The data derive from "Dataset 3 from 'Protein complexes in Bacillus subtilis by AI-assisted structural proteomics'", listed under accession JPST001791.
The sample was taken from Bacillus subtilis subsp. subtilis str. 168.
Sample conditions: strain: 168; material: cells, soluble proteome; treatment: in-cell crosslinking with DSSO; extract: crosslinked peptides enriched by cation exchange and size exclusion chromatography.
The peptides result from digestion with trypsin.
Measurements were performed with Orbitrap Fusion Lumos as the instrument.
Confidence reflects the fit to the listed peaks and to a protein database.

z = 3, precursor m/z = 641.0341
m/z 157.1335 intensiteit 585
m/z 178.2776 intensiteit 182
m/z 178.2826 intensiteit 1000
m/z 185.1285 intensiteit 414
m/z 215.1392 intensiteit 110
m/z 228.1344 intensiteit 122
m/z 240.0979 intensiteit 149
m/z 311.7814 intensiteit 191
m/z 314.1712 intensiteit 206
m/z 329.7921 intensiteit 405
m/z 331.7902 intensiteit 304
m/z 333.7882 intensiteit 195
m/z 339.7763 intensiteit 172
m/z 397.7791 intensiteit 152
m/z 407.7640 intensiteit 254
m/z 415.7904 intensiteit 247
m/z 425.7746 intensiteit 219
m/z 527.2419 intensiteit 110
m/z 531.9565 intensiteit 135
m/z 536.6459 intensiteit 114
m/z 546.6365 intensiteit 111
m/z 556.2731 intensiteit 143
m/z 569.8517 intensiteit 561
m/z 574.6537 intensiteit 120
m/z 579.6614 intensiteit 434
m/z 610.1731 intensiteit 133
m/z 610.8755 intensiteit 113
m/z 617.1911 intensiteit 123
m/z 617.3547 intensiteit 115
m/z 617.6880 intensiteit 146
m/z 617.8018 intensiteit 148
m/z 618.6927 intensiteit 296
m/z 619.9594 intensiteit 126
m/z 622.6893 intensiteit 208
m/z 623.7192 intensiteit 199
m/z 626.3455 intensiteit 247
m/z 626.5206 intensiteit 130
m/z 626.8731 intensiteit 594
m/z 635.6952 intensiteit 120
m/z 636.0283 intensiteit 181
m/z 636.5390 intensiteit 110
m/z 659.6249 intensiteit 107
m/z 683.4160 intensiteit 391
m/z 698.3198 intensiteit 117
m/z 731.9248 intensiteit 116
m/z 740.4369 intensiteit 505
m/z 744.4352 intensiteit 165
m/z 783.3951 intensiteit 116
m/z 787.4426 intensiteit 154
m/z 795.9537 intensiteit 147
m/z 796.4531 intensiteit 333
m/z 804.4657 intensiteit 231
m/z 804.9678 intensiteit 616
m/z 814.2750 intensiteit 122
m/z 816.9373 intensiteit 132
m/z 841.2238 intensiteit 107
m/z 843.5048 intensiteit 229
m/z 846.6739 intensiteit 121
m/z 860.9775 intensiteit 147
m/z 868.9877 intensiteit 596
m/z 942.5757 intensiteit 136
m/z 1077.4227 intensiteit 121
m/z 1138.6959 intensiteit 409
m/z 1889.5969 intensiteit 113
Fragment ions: a2 157.1335, b2 185.1285, b3 314.1712, y14³⁺ 536.6459, b5 556.2731, y10²⁺ 569.8517, y15³⁺ 579.6614, y16³⁺ 617.3547, y16³⁺+i 617.6880, y11²⁺ 626.8731, y12²⁺ 683.4160, y13-NH3²⁺ 731.9248, y13²⁺ 740.4369, y6 744.4352, b7 783.3951, y14-NH3²⁺ 795.9537, y14²⁺ 804.4657, y7 843.5048, y15²⁺ 868.9877, y8 942.5757, y10 1138.6959
Peptide call: ALEQNLNPVVVVNKIDR (99%)
Share of listed intensity explained: 43%; Observed mass: 1920.080 Da